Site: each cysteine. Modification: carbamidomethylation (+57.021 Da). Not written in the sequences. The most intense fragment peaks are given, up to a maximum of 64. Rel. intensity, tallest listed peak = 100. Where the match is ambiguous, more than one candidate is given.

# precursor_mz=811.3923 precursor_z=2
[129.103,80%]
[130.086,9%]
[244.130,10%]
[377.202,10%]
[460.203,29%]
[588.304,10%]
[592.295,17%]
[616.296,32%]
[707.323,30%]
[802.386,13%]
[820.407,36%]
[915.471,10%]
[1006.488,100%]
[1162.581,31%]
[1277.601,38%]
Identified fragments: 129.103 -> y1-H2O; 130.086 -> y1-NH3; 244.130 -> internal-DK; 377.202 -> y3; 460.203 -> b4; 588.304 -> a6; 592.295 -> y5; 616.296 -> b6; 707.323 -> y6; 802.386 -> b7; 820.407 -> y7; 915.471 -> b8; 1006.488 -> y8; 1162.581 -> y10; 1277.601 -> y11
Shortlist:
1. TDKDGVWIDSQTEK | confident
Modified residues: none; Chemical formula: C69H108N18O27; Precursor mass error: +4.3 ppm; Share of listed intensity explained: 100%; Cleavages seen: 7 of 13; Order taken from the database: T1-K3, G5-V6, S10-Q11, T12-K14

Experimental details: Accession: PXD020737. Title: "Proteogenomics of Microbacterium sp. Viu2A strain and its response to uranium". The sample material stems from Microbacterium sp. The sample: strain: Viu2A. Digested with trypsin. Spectra were acquired on Q Exactive HF.